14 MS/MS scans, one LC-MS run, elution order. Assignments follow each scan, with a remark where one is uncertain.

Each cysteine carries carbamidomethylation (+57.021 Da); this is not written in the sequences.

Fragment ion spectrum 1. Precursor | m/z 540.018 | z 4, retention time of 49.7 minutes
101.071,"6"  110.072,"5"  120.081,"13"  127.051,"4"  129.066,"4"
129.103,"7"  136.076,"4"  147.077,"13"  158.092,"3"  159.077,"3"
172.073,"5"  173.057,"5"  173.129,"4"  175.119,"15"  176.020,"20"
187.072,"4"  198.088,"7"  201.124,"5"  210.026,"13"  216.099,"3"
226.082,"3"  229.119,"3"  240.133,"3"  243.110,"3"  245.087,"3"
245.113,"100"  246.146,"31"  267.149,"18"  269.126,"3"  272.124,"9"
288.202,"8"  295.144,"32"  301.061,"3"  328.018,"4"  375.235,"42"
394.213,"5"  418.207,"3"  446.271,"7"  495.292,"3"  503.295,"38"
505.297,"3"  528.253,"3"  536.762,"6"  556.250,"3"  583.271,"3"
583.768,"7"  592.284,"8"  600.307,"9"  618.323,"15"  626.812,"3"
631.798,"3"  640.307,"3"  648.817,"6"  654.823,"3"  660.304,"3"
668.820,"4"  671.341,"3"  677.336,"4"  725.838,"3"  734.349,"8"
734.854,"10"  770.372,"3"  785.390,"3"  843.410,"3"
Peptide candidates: {"DGVFHGKAENQLGNADGASLR isolated at M+1": 0.99}
Modified residues: none
Molecular formula: C90H142N30O32
Matched intensity: 44%
Backbone bonds with an ion: 14 of 20
Precursor neutral mass: 2156.043 Da (M+1 peak)
Interpreted peaks:
ion	m/z
y1 +R	175.119
y2 +L	288.202
y3 +S	375.235
y4 +A	446.271
y5 +G	503.295
y6 +D	618.323
b2 +DG	173.057
b3 +V	272.124
b5 +FH	556.250
b10++	528.253
b11++ +Q	592.284
b12++ +L	648.817
b13++ +G	677.336
b14++ +N	734.349
y1-NH3	158.092
y6-H2O	600.307
y7-H2O	671.341
y8-H2O	785.390
y9-NH3	843.410
b11-H2O++	583.271
b11-NH3++	583.768
b12-NH3++	640.307
b13-NH3++	668.820
b14-NH3++	725.838
internal GAS-H2O	198.088
internal GAS	216.099
internal GNA	243.110
imm Q	101.071
imm H	110.072
imm F	120.081
b14++ isotope	734.854

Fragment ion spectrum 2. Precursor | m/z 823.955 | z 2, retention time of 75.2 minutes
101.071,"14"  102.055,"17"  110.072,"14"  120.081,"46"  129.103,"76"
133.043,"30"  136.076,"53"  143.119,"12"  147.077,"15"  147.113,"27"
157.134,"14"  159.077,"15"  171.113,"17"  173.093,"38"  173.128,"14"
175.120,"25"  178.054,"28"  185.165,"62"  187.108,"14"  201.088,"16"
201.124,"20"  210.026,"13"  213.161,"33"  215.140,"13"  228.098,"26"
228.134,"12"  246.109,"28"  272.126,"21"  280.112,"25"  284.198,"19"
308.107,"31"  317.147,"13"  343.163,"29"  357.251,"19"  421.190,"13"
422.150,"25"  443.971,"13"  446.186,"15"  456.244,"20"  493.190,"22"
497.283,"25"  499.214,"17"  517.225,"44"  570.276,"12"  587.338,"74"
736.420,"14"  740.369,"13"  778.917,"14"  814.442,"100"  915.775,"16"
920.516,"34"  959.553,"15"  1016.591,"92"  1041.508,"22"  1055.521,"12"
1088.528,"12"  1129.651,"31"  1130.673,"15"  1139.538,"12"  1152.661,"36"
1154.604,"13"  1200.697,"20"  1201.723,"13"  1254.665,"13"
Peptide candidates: {"SSAAEAIGFELGRPLK isolated at M+1": 0.99}
Modified residues: none
Molecular formula: C73H120N20O23
Matched intensity: 37%
Backbone bonds with an ion: 8 of 15
Precursor neutral mass: 1645.895 Da (M+1 peak)
Interpreted peaks:
ion	m/z
y1 +K	147.113
y3 +PL	357.251
y9	1016.591
y14++	736.420
b3 +SSA	246.109
b4 +A	317.147
b5 +E	446.186
b6 +A	517.225
y1-H2O	129.103
b3-H2O	228.098
b6-H2O	499.214
a2	147.077
parent-H2O++	814.442
internal AAE	272.126
internal AAEA	343.163
imm E	102.055
imm F	120.081

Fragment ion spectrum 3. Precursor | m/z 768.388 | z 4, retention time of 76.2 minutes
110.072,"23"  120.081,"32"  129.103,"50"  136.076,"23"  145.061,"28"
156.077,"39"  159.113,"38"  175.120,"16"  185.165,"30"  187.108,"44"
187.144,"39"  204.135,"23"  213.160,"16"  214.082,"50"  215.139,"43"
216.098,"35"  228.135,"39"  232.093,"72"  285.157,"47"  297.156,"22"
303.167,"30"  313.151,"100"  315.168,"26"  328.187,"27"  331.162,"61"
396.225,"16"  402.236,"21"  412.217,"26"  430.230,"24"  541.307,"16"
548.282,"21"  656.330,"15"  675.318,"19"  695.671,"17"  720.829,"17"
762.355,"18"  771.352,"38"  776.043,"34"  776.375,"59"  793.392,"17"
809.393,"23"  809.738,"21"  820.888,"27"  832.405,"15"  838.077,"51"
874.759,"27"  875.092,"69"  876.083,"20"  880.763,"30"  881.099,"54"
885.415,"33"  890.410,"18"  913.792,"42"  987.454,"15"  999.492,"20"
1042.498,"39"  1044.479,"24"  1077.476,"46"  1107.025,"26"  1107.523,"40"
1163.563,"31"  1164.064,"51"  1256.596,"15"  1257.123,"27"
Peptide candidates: {"SGSVVQSVLESSDAKEASLSESVHDHSLGK isolated at M+1": 0.90}
Modified residues: none
Molecular formula: C127H209N37O51
Matched intensity: 61%
Backbone bonds with an ion: 13 of 29
Precursor neutral mass: 3069.523 Da (M+1 peak)
Interpreted peaks:
ion	m/z
y2 +GK	204.135
y3++ +L	159.113
y5 +HS	541.307
y6 +D	656.330
y7 +H	793.392
y20++	1042.498
y21++ +E	1107.025
y22++ +L	1163.563
y22+++	776.043
y24+++ +SV	838.077
y25+++ +Q	880.763
y26+++ +V	913.792
b2 +SG	145.061
b3 +S	232.093
b4 +V	331.162
b5 +V	430.230
y1-H2O	129.103
y2-NH3	187.108
y7-NH3	776.375
b3-H2O	214.082
b4-H2O	313.151
b5-H2O	412.217
a4	303.167
a5	402.236
internal VL-CO	185.165
internal VL	213.160
internal QS	216.098
internal VQ	228.135
internal VQS-H2O	297.156
internal VQS	315.168
imm H	110.072
y25+++ isotope	881.099
y21++ isotope	1107.523
y22++ isotope	1164.064

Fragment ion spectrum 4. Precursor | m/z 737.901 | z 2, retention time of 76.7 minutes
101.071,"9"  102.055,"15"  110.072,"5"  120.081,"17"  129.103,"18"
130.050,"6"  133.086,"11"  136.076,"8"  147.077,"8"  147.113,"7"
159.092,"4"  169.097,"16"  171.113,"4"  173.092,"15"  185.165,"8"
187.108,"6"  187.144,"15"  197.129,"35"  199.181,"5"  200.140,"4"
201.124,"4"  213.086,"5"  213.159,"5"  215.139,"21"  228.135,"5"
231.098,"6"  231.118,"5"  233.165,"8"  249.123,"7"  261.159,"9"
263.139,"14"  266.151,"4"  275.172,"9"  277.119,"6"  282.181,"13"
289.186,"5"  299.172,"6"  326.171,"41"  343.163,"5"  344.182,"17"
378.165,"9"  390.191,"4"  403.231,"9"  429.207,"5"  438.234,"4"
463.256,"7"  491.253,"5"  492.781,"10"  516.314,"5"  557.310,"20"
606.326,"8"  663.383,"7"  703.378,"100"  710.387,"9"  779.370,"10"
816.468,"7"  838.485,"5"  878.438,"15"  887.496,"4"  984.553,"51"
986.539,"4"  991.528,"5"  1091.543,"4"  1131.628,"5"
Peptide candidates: {"LTEFPALPPAYKQ": 0.99}
Modified residues: none
Molecular formula: C71H107N15O19
Matched intensity: 67%
Backbone bonds with an ion: 10 of 12
Precursor neutral mass: 1473.787 Da
Termini: one end was not made by the enzyme
Interpreted peaks:
ion	m/z
y1 +Q	147.077
y2 +K	275.172
y3 +Y	438.234
y5 +PA	606.326
y6 +P	703.378
y7 +L	816.468
y8 +A	887.496
y9 +P	984.553
y9++	492.781
y10 +F	1131.628
b2 +LT	215.139
b3 +E	344.182
b4 +F	491.253
y1-NH3	130.050
b2-H2O	197.129
b3-H2O	326.171
a2	187.144
a4	463.256
internal PA	169.097
internal TE-H2O	213.086
internal TE	231.098
internal EF-CO	249.123
internal PPA	266.151
internal EF	277.119
internal PAL	282.181
internal TEF	378.165
internal PPAYK	557.310
imm Q	101.071
imm E	102.055
imm F	120.081
imm Y	136.076

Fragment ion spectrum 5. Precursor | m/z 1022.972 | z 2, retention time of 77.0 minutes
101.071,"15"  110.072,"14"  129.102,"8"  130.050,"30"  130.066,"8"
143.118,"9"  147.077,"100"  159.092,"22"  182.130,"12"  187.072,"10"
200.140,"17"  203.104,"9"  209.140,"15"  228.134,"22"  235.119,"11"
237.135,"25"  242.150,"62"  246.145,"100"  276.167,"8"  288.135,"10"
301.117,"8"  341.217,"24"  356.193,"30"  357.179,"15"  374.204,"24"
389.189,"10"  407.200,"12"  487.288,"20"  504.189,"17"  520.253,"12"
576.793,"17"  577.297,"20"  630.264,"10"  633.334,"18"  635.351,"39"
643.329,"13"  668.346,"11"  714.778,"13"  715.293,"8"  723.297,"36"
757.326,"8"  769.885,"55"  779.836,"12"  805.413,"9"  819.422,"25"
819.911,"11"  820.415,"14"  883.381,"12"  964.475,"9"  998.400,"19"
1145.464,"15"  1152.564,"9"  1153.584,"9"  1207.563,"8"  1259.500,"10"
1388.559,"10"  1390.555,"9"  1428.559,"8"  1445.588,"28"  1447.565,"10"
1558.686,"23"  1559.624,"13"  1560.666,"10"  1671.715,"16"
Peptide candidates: {"DATEVTHEDFNEGIIQVQ": 0.90}
Modified residues: none
Molecular formula: C87H133N23O34
Matched intensity: 53%
Backbone bonds with an ion: 11 of 17
Precursor neutral mass: 2043.929 Da
Termini: one end was not made by the enzyme
Interpreted peaks:
ion	m/z
y1 +Q	147.077
y2 +V	246.145
y3 +Q	374.204
y4 +I	487.288
b2 +DA	187.072
b8	883.381
b9 +D	998.400
b10 +F	1145.464
b11++ +N	630.264
b12 +E	1388.559
b13 +G	1445.588
b13++	723.297
b14++ +I	779.836
y1-NH3	130.050
y2-H2O	228.134
y3-H2O	356.193
y3-NH3	357.179
b13-NH3	1428.559
b13-NH3++	714.778
internal IQ	242.150
internal NEG	301.117
internal IQV	341.217
imm Q	101.071
imm H	110.072

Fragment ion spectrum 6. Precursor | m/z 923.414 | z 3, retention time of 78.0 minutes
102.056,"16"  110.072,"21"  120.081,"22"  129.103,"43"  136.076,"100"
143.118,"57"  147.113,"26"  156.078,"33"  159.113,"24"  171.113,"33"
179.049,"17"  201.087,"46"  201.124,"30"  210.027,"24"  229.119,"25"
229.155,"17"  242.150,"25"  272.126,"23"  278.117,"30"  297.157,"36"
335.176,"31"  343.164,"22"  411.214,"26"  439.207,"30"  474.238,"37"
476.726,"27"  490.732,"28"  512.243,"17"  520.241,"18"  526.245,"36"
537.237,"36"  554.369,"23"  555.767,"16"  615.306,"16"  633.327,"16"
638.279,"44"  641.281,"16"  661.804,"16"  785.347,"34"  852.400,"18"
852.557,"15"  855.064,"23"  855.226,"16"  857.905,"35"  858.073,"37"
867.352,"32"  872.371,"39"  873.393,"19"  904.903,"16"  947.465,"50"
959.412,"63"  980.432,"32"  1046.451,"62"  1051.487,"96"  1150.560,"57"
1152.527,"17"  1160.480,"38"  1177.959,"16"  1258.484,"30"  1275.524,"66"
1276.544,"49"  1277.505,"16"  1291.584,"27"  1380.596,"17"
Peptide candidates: {"GPHFPSEDLAVGDGIDNSSSFTSDGMK isolated at M+1": 0.99}
Modified residues: none
Molecular formula: C117H175N31O45S
Matched intensity: 57%
Backbone bonds with an ion: 16 of 26
Precursor neutral mass: 2767.220 Da (M+1 peak)
Interpreted peaks:
ion	m/z
y1 +K	147.113
y3 +GM	335.176
y5 +SD	537.237
y6 +T	638.279
y7 +F	785.347
y8 +S	872.371
y9 +S	959.412
y10 +S	1046.451
y11 +N	1160.480
y12 +D	1275.524
b4	439.207
b8	867.352
b9 +L	980.432
b9++	490.732
b10 +A	1051.487
b10++	526.245
b11 +V	1150.560
b13++ +GD	661.804
b18++	904.903
y1-H2O	129.103
y12-NH3	1258.484
b17-H2O++	852.400
a4	411.214
internal AV-CO	143.118
internal AV	171.113
internal DL-CO	201.124
internal DL	229.119
internal VGD	272.126
internal IDN	343.164
imm E	102.056
imm H	110.072
imm F	120.081

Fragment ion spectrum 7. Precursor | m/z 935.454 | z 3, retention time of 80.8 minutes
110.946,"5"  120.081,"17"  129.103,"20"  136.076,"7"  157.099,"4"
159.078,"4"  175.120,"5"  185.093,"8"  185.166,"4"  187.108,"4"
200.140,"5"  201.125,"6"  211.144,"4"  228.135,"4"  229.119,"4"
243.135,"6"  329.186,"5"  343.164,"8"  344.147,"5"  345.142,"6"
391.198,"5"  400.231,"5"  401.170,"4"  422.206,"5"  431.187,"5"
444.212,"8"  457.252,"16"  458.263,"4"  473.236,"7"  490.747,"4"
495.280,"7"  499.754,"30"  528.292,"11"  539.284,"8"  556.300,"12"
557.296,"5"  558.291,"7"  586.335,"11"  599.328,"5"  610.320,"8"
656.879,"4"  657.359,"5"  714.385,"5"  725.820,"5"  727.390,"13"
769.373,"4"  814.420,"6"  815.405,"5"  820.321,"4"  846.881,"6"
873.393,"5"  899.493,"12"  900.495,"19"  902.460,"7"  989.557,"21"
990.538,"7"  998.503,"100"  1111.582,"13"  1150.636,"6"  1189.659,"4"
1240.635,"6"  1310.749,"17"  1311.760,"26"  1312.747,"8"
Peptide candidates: {"GSAKEPSTDFSLDDLELPSSGAAAGPGAR isolated at M+1": 0.90}
Modified residues: none
Molecular formula: C118H187N33O46
Matched intensity: 52%
Backbone bonds with an ion: 13 of 28
Precursor neutral mass: 2803.340 Da (M+1 peak)
Interpreted peaks:
ion	m/z
y1 +R	175.120
y4 +PGA	400.231
y5 +G	457.252
y6 +A	528.292
y7 +A	599.328
y9 +GA	727.390
y10 +S	814.420
y12 +PS	998.503
y12++	499.754
y13 +L	1111.582
y13++	556.300
y14 +E	1240.635
b5	473.236
b9	873.393
b14++	725.820
b16++ +LE	846.881
y12-H2O++	490.747
internal PS-CO	157.099
internal SA	159.078
internal PS	185.093
internal AK	200.140
internal SL	201.125
internal LP	211.144
internal LD	229.119
internal LE	243.135
internal LDD	344.147
internal PSTD	401.170
imm F	120.081

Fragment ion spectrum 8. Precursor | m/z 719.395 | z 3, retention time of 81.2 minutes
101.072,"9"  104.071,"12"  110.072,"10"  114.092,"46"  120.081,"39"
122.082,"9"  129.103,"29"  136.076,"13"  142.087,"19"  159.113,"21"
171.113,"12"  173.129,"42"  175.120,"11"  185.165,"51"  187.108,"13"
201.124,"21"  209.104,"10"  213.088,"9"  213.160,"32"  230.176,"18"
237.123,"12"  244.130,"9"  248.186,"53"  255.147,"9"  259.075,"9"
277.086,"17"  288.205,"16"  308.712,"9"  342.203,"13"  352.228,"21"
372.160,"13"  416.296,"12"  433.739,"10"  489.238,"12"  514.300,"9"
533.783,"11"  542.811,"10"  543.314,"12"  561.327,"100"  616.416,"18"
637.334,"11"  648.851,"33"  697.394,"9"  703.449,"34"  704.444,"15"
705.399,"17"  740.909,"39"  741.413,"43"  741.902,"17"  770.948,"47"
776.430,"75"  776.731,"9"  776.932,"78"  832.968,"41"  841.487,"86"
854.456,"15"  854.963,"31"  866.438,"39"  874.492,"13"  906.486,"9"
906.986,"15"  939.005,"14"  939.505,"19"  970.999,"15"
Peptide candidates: {"LVEM[Oxidation]IAALPDSERDLVLPR isolated at M+3": 0.99}
Modified residues: oxidation on M4
Molecular formula: C94H161N25O30S
Matched intensity: 37%
Backbone bonds with an ion: 9 of 18
Precursor neutral mass: 2155.163 Da (M+3 peak)
Interpreted peaks:
ion	m/z
y1 +R	175.120
y9++	542.811
y11++ +PD	648.851
y12++ +L	705.399
y13++ +A	740.909
y14++ +A	776.430
y15++ +I	832.968
y16++ +M[Oxidation]	906.486
y17++ +E	970.999
b2 +LV	213.160
b3 +E	342.203
b4 +M[Oxidation]	489.238
y2-NH3	255.147
y16-CH4SO++	874.492
y17-CH4SO++	939.005
a2	185.165
y9++ isotope	543.314
y13++ isotope	741.413
y14++ isotope	776.932
y16++ isotope	906.986
y17-CH4SO++ isotope	939.505

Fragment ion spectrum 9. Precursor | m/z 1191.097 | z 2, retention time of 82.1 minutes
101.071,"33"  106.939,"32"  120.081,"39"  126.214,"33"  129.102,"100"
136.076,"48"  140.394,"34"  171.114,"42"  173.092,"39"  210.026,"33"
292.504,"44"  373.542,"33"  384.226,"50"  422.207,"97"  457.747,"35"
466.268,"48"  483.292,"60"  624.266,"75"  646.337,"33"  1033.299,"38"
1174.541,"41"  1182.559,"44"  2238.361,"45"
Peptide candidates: {"GLVNVIESKDSVDGMLVSDGSMK isolated at M+1": 0.60}
Precursor neutral mass: 2380.179 Da (M+1 peak)
Interpreted peaks:
ion	m/z
y4	422.207
y6 +SD	624.266
b2 +GL	171.114
b4 +VN	384.226
b5 +V	483.292
y1-H2O	129.102
b5-NH3	466.268

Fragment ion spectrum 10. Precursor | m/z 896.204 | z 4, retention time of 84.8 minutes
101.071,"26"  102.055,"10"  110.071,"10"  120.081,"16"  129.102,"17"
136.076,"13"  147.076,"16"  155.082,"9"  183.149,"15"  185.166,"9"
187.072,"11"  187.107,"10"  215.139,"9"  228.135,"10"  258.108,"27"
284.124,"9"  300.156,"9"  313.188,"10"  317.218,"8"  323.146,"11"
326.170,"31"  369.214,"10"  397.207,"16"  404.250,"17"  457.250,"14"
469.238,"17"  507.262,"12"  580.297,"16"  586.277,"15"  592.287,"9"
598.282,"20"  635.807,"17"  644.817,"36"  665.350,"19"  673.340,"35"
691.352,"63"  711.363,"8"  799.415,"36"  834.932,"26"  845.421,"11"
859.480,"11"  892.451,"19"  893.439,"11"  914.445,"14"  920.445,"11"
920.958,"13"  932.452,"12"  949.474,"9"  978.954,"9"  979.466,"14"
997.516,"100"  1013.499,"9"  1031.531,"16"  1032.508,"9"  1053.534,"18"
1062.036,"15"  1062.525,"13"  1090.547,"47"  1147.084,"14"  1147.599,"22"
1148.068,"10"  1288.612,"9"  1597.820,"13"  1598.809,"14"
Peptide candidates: {"ANHPATVPGSVQEIGEPLDAPFEEHVDLQVSGLK isolated at M+1": 0.99}
Modified residues: none
Molecular formula: C158H246N42O53
Matched intensity: 76%
Backbone bonds with an ion: 17 of 33
Precursor neutral mass: 3580.787 Da (M+1 peak)
Interpreted peaks:
ion	m/z
y3 +GLK	317.218
y4 +S	404.250
y8	859.480
y14	1597.820
y14++	799.415
y15++ +A	834.932
y16++ +D	892.451
y18++ +PL	997.516
y18+++	665.350
y19++ +E	1062.036
y20++ +G	1090.547
y21++ +I	1147.084
b3 +ANH	323.146
b6 +PAT	592.287
b7 +V	691.352
b9 +PG	845.421
b10 +S	932.452
b11 +V	1031.531
b12++ +Q	580.297
b13++ +E	644.817
y1-H2O	129.102
b7-H2O	673.340
b10-H2O	914.445
b11-H2O++	507.262
b13-H2O++	635.807
b21-NH3++	1032.508
internal PG	155.082
internal GE	187.072
internal SV	187.107
internal VQ	228.135
internal QE	258.108
internal GEP	284.124
internal EIG	300.156
internal PLD	326.170
internal PATV	369.214
internal IGEP	397.207
internal PGSVQ	469.238
internal PGSVQE	598.282
imm Q	101.071
imm E	102.055
imm H	110.071
imm F	120.081

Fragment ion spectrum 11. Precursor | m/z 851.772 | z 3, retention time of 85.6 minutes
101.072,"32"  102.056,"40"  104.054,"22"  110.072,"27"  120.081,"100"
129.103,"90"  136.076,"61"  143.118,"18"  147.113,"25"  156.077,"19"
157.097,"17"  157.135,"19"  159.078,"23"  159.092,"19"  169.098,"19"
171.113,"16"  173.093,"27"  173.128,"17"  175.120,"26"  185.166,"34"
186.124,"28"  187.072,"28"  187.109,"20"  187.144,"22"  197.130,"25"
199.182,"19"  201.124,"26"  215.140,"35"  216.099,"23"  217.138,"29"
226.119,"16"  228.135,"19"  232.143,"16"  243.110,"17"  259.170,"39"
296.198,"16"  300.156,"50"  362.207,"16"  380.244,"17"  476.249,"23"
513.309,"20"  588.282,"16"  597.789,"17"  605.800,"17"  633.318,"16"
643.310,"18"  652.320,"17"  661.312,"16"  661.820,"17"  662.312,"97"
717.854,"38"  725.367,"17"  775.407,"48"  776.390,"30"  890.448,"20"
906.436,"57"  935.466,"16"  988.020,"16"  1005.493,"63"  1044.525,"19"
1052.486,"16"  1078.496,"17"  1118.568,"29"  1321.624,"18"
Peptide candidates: {"LTVKEGDFTDSQIIVMLGENGTGK isolated at M+1": 0.90}
Modified residues: none
Molecular formula: C110H182N28O39S
Matched intensity: 64%
Backbone bonds with an ion: 11 of 23
Precursor neutral mass: 2552.294 Da (M+1 peak)
Interpreted peaks:
ion	m/z
y1 +K	147.113
y4 +GTG	362.207
y5 +N	476.249
y7 +GE	662.312
y8 +L	775.407
y9 +M	906.436
y10 +V	1005.493
y11 +I	1118.568
b2 +LT	215.140
b8	890.448
b12	1321.624
b12++	661.312
b13++ +I	717.854
y1-H2O	129.103
y2-H2O	186.124
y2-NH3	187.109
y4-NH3++	173.093
b2-H2O	197.130
b3-H2O	296.198
b11-H2O++	588.282
b12-H2O++	652.320
a2	187.144
internal LG-CO	143.118
internal GT	159.078
internal LG	171.113
internal TV-CO	173.128
internal EG	187.072
internal TV	201.124
internal SQ	216.099
internal LGE	300.156
imm Q	101.072
imm E	102.056
imm M	104.054
imm F	120.081

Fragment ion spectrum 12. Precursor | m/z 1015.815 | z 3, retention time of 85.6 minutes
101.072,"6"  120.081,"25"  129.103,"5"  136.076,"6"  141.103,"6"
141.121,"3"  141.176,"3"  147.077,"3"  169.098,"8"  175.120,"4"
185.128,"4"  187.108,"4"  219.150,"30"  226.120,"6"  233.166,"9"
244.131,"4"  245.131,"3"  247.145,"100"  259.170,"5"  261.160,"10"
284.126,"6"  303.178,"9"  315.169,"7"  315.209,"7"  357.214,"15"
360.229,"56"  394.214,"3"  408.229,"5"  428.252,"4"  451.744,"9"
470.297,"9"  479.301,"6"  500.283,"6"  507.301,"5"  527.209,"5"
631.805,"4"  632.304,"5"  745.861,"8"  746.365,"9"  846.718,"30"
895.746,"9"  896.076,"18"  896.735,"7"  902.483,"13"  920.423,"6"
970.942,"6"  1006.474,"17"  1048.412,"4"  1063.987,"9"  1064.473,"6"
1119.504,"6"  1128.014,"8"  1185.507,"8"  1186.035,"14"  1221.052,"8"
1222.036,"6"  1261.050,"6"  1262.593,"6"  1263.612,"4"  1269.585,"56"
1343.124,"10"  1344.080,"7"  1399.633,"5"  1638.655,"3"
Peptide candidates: {"VFLFPADQDATSFDIDSTGDLRNSEQR isolated at M+1": 0.99}
Modified residues: none
Molecular formula: C131H198N36O48
Matched intensity: 75%
Backbone bonds with an ion: 16 of 26
Precursor neutral mass: 3044.423 Da (M+1 peak)
Interpreted peaks:
ion	m/z
y1 +R	175.120
y2 +Q	303.178
y7	902.483
y7++	451.744
y11	1262.593
y11++	631.805
y13++ +ID	745.861
y16++ +SFD	920.423
y17++ +T	970.942
y18++ +A	1006.474
y19++ +D	1063.987
y20++ +Q	1128.014
y21++ +D	1185.507
y22++ +A	1221.052
y23++ +P	1269.585
y24++ +F	1343.124
y24+++	895.746
y25++ +L	1399.633
b2 +VF	247.145
b3 +L	360.229
b4 +F	507.301
b23++	1263.612
y20-NH3++	1119.504
y23-NH3++	1261.050
a2	219.150
a4	479.301
internal PA-CO	141.103
internal PA	169.098
internal FL-CO	233.166
internal FP	245.131
internal FL	261.160
internal PAD	284.126
internal FLF	408.229
internal PADQD	527.209
imm Q	101.072
imm F	120.081
y11++ isotope	632.304
y13++ isotope	746.365
y24+++ isotope	896.076

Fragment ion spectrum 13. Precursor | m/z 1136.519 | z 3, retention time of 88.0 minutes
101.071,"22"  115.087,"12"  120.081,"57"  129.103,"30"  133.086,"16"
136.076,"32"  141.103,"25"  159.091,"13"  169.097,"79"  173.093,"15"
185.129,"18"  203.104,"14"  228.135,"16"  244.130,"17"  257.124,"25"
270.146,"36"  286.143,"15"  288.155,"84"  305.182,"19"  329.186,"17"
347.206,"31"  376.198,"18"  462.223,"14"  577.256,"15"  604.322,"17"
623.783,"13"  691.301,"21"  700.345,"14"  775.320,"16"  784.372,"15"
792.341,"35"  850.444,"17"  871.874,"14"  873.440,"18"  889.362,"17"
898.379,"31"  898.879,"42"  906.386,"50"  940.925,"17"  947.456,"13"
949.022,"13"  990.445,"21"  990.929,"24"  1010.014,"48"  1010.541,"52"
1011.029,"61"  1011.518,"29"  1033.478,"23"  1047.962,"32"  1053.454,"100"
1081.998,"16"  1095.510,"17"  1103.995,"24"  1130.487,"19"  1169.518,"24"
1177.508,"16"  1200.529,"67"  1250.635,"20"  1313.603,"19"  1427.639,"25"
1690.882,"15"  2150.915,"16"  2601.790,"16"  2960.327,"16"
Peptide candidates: {"AANFKGFHCPDGTYNDLANLFFNTNDDATR isolated at M+1": 0.85}
Modified residues: only the fixed ones
Molecular formula: C149H212N42O49S
Matched intensity: 46%
Backbone bonds with an ion: 14 of 29
Precursor neutral mass: 3406.535 Da (M+1 peak)
Interpreted peaks:
ion	m/z
y3 +ATR	347.206
y4 +D	462.223
y5 +D	577.256
y6 +N	691.301
y7 +T	792.341
y8 +N	906.386
y9 +F	1053.454
y10 +F	1200.529
y11 +L	1313.603
y12 +N	1427.639
b3 +AAN	257.124
b8	873.440
b9 +C	1033.478
b16++	898.379
b18++ +LA	990.445
b20++ +NL	1103.995
y7-NH3	775.320
y8-NH3	889.362
b20-NH3++	1095.510
a2	115.087
parent-NH3+++	1130.487
internal AT	173.093
internal LA	185.129
internal NL	228.135
imm F	120.081
imm Y	136.076
b16++ isotope	898.879

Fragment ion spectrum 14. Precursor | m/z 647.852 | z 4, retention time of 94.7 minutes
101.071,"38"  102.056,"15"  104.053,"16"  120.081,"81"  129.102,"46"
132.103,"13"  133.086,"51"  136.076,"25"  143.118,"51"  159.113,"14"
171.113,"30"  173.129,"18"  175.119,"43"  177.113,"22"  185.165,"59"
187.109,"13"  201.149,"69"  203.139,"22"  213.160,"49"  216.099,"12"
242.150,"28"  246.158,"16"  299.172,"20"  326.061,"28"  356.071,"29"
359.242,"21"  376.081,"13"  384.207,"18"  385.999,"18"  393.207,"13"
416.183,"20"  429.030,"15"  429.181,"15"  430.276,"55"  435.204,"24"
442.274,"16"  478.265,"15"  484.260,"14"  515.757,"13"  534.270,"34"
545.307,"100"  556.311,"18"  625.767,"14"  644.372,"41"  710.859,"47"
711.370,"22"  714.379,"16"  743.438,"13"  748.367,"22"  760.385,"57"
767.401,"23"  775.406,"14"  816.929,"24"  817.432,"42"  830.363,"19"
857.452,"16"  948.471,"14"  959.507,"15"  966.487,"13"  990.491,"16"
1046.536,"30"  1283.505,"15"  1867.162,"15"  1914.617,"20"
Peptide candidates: {"AVQSGLGTAAVIVMDKSTDVVDAIAR isolated at M+1": 0.99}
Modified residues: none
Molecular formula: C110H191N31O38S
Matched intensity: 44%
Backbone bonds with an ion: 16 of 25
Precursor neutral mass: 2587.379 Da (M+1 peak)
Interpreted peaks:
ion	m/z
y1 +R	175.119
y2 +A	246.158
y3 +I	359.242
y4 +A	430.276
y5 +D	545.307
y6 +V	644.372
y7 +V	743.438
y9 +TD	959.507
y10 +S	1046.536
y13++ +MDK	710.859
y14++ +V	760.385
y15++ +I	816.929
b2 +AV	171.113
b3 +Q	299.172
b6 +SGL	556.311
b8 +GT	714.379
y16-H2O++	857.452
b9-H2O	767.401
a2	143.118
internal AAV	242.150
imm Q	101.071
imm M	104.053
y15++ isotope	817.432

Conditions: Taxonomy: Marchantia polymorpha. Enzyme used for proteolysis: trypsin. Spectra from Q Exactive, fragmentation method HCD.